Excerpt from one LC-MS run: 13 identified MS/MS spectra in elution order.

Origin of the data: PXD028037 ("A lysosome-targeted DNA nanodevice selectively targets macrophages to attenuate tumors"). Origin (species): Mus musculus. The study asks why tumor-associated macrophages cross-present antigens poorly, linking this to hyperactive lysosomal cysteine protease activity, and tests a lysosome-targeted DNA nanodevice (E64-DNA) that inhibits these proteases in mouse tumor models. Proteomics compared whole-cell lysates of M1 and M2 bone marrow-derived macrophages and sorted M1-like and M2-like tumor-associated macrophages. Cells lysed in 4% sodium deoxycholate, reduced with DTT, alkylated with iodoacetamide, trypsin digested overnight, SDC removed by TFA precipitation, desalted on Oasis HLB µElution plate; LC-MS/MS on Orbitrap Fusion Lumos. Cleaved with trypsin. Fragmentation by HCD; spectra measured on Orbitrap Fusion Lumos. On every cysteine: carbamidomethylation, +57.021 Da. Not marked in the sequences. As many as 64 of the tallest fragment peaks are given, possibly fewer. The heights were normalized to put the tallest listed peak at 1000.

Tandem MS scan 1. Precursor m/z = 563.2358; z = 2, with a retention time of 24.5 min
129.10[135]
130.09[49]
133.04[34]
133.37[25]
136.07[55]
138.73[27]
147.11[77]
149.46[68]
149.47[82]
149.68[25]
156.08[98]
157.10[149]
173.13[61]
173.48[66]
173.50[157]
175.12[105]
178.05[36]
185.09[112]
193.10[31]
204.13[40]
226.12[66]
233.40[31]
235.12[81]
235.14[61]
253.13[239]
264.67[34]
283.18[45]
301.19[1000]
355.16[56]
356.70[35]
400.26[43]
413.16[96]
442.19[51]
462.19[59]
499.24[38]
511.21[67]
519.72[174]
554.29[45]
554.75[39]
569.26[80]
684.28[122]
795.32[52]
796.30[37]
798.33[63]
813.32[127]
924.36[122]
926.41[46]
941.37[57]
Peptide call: SPQEDGVCPH
How sure: very high, 99%
Alternatives: -
Chemical formula: C45H68N14O18S | Source protein: Sorting nexin-8 (Snx8, Q8CFD4)
Fragment matches: 156.08 [y1], 253.13 [y2], 413.16 [y3], 569.26 [y5], 684.28 [y6], 813.32 [y7], 941.37 [y8], 519.72 [y9++], 185.09 [b2], 442.19 [b4], 235.12 [y2-H2O], 795.32 [y7-H2O], 924.36 [y8-NH3], 462.19 [y8-H2O++], 511.21 [y9-NH3++], 157.10 [a2], 355.16 [internal-PQE], 133.04 [imm(C(cam))]

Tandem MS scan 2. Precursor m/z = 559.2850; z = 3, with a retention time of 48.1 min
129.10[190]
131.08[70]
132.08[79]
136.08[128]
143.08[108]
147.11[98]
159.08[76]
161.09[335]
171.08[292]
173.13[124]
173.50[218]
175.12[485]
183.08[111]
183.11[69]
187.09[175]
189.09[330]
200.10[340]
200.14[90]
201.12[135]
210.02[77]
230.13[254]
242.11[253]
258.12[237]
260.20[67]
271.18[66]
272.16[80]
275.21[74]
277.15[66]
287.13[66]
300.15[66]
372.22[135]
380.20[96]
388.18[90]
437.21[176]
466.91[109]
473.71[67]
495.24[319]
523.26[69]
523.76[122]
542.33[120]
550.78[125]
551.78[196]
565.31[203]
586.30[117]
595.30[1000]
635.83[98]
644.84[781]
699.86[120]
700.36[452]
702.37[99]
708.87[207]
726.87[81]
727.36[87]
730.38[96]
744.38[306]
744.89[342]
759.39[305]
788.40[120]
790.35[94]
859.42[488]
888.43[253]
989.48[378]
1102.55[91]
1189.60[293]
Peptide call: TSAQVSLTEGHKFDR
How sure: very high, 99%
Alternatives: -
Chemical formula: C71H114N22O25 | Source protein: von Willebrand factor A domain-containing protein 5A (Vwa5a, Q99KC8)
Fragment matches: 175.12 [y1], 437.21 [y3], 565.31 [y4], 702.37 [y5], 759.39 [y6], 380.20 [y6++], 888.43 [y7], 989.48 [y8], 495.24 [y8++], 551.78 [y9++], 1189.60 [y10], 595.30 [y10++], 644.84 [y11++], 708.87 [y12++], 744.38 [y13++], 189.09 [b2], 388.18 [b4], 586.30 [y10-H2O++], 635.83 [y11-H2O++], 699.86 [y12-H2O++], 700.36 [y12-NH3++], 171.08 [b2-H2O], 242.11 [b3-H2O], 161.09 [a2], 131.08 [internal-SA-CO], 159.08 [internal-SA], 173.13 [internal-SL-CO], 183.11 [internal-SL-H2O], 200.10 [internal-AQ], 201.12 [internal-SL], 287.13 [internal-SAQ], 744.89 [y13++ M+1]

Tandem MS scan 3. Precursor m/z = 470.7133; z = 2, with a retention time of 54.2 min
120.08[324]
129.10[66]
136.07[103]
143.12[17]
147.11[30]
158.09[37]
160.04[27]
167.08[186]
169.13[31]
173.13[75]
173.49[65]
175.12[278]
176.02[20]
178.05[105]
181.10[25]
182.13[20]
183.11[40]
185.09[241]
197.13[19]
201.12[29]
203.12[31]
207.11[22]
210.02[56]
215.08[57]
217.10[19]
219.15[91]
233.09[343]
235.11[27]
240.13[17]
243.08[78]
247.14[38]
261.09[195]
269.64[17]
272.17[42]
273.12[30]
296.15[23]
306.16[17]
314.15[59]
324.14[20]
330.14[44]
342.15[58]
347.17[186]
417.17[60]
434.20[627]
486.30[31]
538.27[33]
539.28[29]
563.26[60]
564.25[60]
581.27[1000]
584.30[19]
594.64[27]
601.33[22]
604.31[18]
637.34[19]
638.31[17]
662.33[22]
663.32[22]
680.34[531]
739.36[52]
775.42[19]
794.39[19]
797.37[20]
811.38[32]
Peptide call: EMVFSGDR
How sure: very high, 99%
Alternatives: -
Chemical formula: C39H61N11O14S | Source protein: Interferon-induced protein with tetratricopeptide repeats 2 (Ifit2, Q64112)
Fragment matches: 175.12 [y1], 347.17 [y3], 434.20 [y4], 581.27 [y5], 680.34 [y6], 811.38 [y7], 261.09 [b2], 158.09 [y1-NH3], 273.12 [y2-NH3], 330.14 [y3-NH3], 417.17 [y4-NH3], 563.26 [y5-H2O], 243.08 [b2-H2O], 342.15 [b3-H2O], 233.09 [a2], 207.11 [internal-FS-CO], 217.10 [internal-FS-H2O], 219.15 [internal-VF-CO], 235.11 [internal-FS], 247.14 [internal-VF], 120.08 [imm(F)]

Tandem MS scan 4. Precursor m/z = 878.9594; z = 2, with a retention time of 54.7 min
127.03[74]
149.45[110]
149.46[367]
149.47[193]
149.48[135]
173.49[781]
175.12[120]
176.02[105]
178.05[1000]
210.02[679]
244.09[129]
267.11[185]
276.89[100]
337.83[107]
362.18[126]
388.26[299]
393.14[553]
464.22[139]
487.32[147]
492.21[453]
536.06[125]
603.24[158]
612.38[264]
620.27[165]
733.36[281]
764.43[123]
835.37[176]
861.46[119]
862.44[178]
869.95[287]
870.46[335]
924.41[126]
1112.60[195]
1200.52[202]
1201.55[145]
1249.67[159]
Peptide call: EHLQHSGQEVPQVLR
How sure: high, 90%
Alternatives: -
Chemical formula: C75H121N25O24 | Source protein: Rho GTPase-activating protein 30 (Arhgap30, Q640N3)
Fragment matches: 175.12 [y1], 612.38 [y5], 1112.60 [y10], 1249.67 [y11], 267.11 [b2], 362.18 [b3-H2O], 869.95 [prec-H2O++]

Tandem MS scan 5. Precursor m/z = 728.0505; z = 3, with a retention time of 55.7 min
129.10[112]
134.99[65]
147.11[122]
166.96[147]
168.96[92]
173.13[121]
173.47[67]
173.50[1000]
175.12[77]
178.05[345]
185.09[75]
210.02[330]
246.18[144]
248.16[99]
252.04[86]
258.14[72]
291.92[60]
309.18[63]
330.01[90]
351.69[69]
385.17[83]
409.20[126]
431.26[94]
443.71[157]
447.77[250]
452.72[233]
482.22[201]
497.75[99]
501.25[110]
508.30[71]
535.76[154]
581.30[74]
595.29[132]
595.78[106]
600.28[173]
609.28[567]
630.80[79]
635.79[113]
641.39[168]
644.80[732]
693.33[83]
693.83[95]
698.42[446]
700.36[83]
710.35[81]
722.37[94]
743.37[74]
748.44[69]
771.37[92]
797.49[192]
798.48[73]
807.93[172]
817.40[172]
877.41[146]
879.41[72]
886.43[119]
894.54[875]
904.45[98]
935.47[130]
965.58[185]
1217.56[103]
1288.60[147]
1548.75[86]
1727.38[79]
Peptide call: HRLTHGDSPSEAPVGPLGQVK
How sure: very high, 99%
Alternatives: -
Chemical formula: C94H152N30O30 | Source protein: Extended synaptotagmin-1 (Esyt1, Q3U7R1)
Fragment matches: 147.11 [y1], 246.18 [y2], 431.26 [y4], 641.39 [y6], 698.42 [y7], 797.49 [y8], 894.54 [y9], 447.77 [y9++], 965.58 [y10], 508.30 [b4], 351.69 [b6++], 817.40 [b7], 409.20 [b7++], 452.72 [b8++], 501.25 [b9++], 1217.56 [b11], 609.28 [b11++], 1288.60 [b12], 644.80 [b12++], 693.33 [b13++], 771.37 [b15++], 129.10 [y1-H2O], 886.43 [b8-H2O], 443.71 [b8-H2O++], 535.76 [b10-H2O++], 600.28 [b11-H2O++], 635.79 [b12-H2O++], 722.37 [prec-NH3+++], 185.09 [internal-SP], 385.17 [internal-PSEA], 482.22 [internal-PSEAP], 693.83 [b13++ M+1]

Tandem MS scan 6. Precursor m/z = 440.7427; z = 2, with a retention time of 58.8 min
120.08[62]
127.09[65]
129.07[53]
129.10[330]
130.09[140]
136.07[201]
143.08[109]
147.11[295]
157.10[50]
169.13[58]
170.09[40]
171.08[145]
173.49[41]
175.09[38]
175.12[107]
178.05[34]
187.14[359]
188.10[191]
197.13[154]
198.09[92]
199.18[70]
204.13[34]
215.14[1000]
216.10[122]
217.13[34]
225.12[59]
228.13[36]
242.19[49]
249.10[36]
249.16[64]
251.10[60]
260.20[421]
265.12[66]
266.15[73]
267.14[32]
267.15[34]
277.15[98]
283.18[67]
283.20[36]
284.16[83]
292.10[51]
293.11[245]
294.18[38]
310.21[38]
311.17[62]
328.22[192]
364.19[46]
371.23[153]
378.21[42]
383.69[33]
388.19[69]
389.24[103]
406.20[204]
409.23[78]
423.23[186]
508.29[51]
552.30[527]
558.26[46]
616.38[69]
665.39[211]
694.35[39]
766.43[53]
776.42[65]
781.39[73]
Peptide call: NTIYEIK
How sure: very high, 99%
Alternatives: -
Chemical formula: C40H65N9O13 | Source protein: Interferon-activable protein 204 (Ifi204, P0DOV2)
Fragment matches: 147.11 [y1], 260.20 [y2], 389.24 [y3], 552.30 [y4], 665.39 [y5], 766.43 [y6], 216.10 [b2], 129.10 [y1-H2O], 130.09 [y1-NH3], 242.19 [y2-H2O], 371.23 [y3-H2O], 198.09 [b2-H2O], 311.17 [b3-H2O], 188.10 [a2], 388.19 [internal-IYE-H2O], 406.20 [internal-IYE], 136.07 [imm(Y)]

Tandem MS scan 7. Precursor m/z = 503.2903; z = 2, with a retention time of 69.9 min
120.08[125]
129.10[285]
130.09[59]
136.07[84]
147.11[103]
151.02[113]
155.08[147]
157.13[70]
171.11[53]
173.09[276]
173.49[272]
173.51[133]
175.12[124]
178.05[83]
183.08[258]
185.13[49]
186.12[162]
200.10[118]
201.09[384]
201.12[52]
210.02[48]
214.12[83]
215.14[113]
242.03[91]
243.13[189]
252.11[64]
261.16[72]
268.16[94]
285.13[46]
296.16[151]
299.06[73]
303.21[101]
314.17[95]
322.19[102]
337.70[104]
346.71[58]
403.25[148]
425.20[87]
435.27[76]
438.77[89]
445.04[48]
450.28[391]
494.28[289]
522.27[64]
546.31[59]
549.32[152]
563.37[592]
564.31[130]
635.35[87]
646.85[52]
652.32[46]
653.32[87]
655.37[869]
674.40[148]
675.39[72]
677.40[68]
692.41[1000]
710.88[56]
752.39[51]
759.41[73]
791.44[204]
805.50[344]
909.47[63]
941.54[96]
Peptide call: EAIEIFRK
How sure: very high, 99%
Alternatives: -
Chemical formula: C46H76N12O13 | Source protein: Guanylate-binding protein 5 (Gbp5, Q8CFB4)
Fragment matches: 147.11 [y1], 303.21 [y2], 450.28 [y3], 563.37 [y4], 692.41 [y5], 346.71 [y5++], 805.50 [y6], 403.25 [y6++], 438.77 [y7++], 201.09 [b2], 314.17 [b3], 129.10 [y1-H2O], 130.09 [y1-NH3], 674.40 [y5-H2O], 675.39 [y5-NH3], 337.70 [y5-H2O++], 183.08 [b2-H2O], 296.16 [b3-H2O], 425.20 [b4-H2O], 173.09 [a2], 494.28 [prec-H2O++], 157.13 [internal-AI-CO], 185.13 [internal-AI], 215.14 [internal-IE-CO], 243.13 [internal-IE], 120.08 [imm(F)]

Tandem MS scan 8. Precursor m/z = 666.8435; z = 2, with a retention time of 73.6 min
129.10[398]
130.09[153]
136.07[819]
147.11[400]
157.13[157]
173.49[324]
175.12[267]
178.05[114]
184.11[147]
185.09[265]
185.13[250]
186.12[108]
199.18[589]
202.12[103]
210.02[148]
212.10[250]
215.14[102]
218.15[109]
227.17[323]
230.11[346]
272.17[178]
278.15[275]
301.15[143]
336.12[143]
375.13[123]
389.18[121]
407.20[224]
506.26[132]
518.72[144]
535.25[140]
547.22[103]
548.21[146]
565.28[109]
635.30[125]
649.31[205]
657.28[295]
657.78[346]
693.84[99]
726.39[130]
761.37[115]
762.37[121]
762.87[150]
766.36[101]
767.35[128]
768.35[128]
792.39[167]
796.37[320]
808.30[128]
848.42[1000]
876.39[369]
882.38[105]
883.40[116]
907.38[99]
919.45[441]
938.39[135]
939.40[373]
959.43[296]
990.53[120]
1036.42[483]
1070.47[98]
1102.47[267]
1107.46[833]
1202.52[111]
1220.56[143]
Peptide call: LATQAPWSTTEK
How sure: high, 90%
Alternatives: -
Chemical formula: C59H93N15O20
Fragment matches: 147.11 [y1], 565.28 [y5], 848.42 [y7], 919.45 [y8], 185.13 [b2], 129.10 [y1-H2O], 130.09 [y1-NH3], 157.13 [a2]
Probably mixed in: QTYGDMEVEMK [z=2] - 230.11 [b2], 278.15 [y2], 407.20 [y3], 506.26 [y4], 635.30 [y5], 938.39 [y8]

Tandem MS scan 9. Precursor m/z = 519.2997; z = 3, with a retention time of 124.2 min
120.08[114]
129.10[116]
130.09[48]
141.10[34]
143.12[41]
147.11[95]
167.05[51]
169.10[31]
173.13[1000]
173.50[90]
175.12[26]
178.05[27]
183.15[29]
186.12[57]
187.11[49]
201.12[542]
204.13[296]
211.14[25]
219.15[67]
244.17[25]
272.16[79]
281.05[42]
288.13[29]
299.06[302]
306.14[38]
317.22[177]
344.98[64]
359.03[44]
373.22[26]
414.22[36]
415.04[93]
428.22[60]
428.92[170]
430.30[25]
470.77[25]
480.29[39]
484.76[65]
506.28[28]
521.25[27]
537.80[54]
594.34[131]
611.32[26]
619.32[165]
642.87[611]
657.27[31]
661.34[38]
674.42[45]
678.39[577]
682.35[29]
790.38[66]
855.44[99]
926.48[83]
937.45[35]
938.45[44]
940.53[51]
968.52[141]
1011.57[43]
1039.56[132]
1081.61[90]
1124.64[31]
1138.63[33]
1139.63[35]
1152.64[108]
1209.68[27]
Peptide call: SLAPLDREPFILGK
How sure: very high, 99%
Alternatives: -
Chemical formula: C72H118N18O20
Fragment matches: 147.11 [y1], 204.13 [y2], 317.22 [y3], 430.30 [y4], 674.42 [y6], 480.29 [y8++], 537.80 [y9++], 594.34 [y10++], 642.87 [y11++], 428.92 [y11+++], 678.39 [y12++], 201.12 [b2], 272.16 [b3], 129.10 [y1-H2O], 130.09 [y1-NH3], 186.12 [y2-H2O], 187.11 [y2-NH3], 173.13 [a2], 244.17 [a3], 141.10 [internal-AP-CO], 169.10 [internal-AP], 183.15 [internal-PL-CO], 211.14 [internal-PL], 611.32 [internal-PLDRE], 120.08 [imm(F)]

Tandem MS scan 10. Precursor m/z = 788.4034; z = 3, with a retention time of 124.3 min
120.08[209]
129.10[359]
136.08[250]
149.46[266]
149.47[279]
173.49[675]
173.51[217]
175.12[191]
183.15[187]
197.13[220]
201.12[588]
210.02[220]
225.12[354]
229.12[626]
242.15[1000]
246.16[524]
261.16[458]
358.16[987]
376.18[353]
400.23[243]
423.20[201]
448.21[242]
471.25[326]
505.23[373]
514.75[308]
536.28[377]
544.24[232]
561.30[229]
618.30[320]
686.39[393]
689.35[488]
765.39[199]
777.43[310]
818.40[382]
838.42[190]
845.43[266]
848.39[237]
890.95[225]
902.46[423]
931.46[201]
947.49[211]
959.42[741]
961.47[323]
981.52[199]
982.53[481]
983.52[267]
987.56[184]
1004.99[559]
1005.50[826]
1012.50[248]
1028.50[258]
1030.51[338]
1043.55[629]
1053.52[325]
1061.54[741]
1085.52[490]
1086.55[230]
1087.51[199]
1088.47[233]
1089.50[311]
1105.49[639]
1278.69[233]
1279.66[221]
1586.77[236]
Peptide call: AGILDLGHPIYQGPNQALEDNK
How sure: very high, 99%
Alternatives: -
Chemical formula: C104H163N29O34 | Source protein: 2'-5'-oligoadenylate synthase 3 (Oas3, Q8VI93)
Fragment matches: 261.16 [y2], 376.18 [y3], 505.23 [y4], 618.30 [y5], 689.35 [y6], 931.46 [y8], 1028.50 [y9], 514.75 [y9++], 1085.52 [y10], 1586.77 [y14], 890.95 [y16++], 947.49 [y17++], 1004.99 [y18++], 1061.54 [y19++], 242.15 [b3], 777.43 [b8], 987.56 [b10], 1278.69 [b12], 129.10 [y1-H2O], 765.39 [b15-NH3++], 358.16 [internal-LED], 423.20 [internal-DLGH], 136.08 [imm(Y)], 1005.50 [y18++ M+1]

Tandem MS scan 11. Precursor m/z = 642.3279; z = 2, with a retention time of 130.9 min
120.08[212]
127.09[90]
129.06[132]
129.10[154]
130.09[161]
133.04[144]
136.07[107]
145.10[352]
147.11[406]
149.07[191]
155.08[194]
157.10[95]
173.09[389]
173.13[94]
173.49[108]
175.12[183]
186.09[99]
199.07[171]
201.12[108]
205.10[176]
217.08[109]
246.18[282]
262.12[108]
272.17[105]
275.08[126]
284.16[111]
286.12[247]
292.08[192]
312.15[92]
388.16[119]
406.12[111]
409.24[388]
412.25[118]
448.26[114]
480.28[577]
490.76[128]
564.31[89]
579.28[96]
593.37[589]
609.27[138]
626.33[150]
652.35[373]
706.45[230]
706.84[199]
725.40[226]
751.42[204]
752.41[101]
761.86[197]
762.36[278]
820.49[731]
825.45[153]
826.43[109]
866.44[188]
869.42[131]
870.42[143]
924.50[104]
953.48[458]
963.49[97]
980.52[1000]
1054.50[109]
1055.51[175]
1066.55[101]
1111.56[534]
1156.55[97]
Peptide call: ATMCNILAYVK
How sure: very high, 99%
Alternatives: -
Chemical formula: C56H94N14O16S2 | Source protein: Interferon-induced protein with tetratricopeptide repeats 2 (Ifit2, Q64112)
Fragment matches: 147.11 [y1], 246.18 [y2], 409.24 [y3], 480.28 [y4], 593.37 [y5], 706.45 [y6], 820.49 [y7], 980.52 [y8], 490.76 [y8++], 1111.56 [y9], 173.09 [b2], 129.10 [y1-H2O], 130.09 [y1-NH3], 963.49 [y8-NH3], 155.08 [b2-H2O], 286.12 [b3-H2O], 145.10 [a2], 275.08 [internal-CN], 292.08 [internal-MC], 388.16 [internal-CNI], 406.12 [internal-MCN], 412.25 [internal-NILA], 133.04 [imm(C(cam))], 136.07 [imm(Y)]
Probably mixed in: AGAPPGLFNVVQGGAATGQFLCHHR [z=4] - 129.06 [b2], 175.12 [y1], 564.31 [b7], 869.42 [y6], 924.50 [b10], 1054.50 [y8]

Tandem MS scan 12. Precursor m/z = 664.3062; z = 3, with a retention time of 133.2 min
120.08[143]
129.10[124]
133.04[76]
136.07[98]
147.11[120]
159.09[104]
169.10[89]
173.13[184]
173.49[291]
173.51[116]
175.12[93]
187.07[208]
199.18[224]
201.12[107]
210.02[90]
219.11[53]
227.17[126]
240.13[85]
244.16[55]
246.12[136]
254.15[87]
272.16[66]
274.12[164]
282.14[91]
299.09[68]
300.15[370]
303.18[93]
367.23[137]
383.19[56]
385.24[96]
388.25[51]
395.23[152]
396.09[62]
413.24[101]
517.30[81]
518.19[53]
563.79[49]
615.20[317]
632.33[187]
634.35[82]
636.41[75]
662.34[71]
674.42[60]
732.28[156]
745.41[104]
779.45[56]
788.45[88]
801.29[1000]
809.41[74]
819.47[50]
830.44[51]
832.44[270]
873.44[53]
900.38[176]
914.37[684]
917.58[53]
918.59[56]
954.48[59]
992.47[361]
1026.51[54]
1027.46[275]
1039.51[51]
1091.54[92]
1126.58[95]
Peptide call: SWEDVDPAVCSLDEQLK
How sure: very high, 99%
Alternatives: -
Chemical formula: C85H131N21O32S | Source protein: Microtubule-associated protein 1S (Map1s, Q8C052)
Fragment matches: 147.11 [y1], 388.25 [y3], 517.30 [y4], 632.33 [y5], 745.41 [y6], 832.44 [y7], 992.47 [y8], 1091.54 [y9], 274.12 [b2], 518.19 [b4], 732.28 [b6], 900.38 [b8], 129.10 [y1-H2O], 246.12 [a2], 383.19 [internal-VDPA], 133.04 [imm(C(cam))], 159.09 [imm(W)]

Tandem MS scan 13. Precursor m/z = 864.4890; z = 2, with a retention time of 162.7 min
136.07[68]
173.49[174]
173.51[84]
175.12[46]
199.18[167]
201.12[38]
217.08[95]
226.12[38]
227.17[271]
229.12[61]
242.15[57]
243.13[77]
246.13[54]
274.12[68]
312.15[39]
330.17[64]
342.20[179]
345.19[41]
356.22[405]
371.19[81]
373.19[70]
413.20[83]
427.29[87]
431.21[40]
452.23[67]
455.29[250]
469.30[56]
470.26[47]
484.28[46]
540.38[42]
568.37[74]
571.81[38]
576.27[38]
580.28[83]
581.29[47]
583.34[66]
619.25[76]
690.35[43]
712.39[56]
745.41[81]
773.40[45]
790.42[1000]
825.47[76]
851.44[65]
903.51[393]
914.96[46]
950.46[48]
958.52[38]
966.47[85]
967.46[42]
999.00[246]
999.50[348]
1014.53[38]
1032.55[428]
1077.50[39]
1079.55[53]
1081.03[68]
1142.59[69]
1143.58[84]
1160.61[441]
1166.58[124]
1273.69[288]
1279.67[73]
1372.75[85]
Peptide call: ILEVLQELPIQNYR
How sure: very high, 99%
Alternatives: -
Chemical formula: C79H130N20O23 | Source protein: Rho GTPase-activating protein 30 (Arhgap30, Q640N3)
Fragment matches: 175.12 [y1], 452.23 [y3], 580.28 [y4], 790.42 [y6], 903.51 [y7], 1032.55 [y8], 1160.61 [y9], 1273.69 [y10], 1372.75 [y11], 227.17 [b2], 356.22 [b3], 455.29 [b4], 568.37 [b5], 825.47 [b7], 773.40 [y6-NH3], 1014.53 [y8-H2O], 1142.59 [y9-H2O], 1143.58 [y9-NH3], 571.81 [y9-H2O++], 199.18 [a2], 427.29 [a4], 201.12 [internal-EV-CO], 229.12 [internal-EV], 242.15 [internal-LQ], 243.13 [internal-LE], 342.20 [internal-LEV], 371.19 [internal-LQE], 470.26 [internal-EVLQ], 484.28 [internal-LQEL], 136.07 [imm(Y)]